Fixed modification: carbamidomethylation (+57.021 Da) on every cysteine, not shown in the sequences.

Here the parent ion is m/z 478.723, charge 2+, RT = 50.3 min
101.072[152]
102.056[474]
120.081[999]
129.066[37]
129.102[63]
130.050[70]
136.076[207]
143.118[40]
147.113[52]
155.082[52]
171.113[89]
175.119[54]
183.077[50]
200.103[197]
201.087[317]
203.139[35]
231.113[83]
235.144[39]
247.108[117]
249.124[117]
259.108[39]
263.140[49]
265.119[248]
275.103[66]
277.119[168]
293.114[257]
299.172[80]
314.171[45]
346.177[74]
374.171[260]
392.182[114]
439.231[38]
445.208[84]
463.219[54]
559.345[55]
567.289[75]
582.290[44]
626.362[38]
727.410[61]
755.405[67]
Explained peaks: -
Likeliest peptide: no reliable match
Measured neutral mass: 955.431 Da

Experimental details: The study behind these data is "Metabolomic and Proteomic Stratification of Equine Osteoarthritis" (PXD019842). Sample: Equus caballus. Proteins were subjected to digestion with trypsin. Mass spectrometer used: Q Exactive.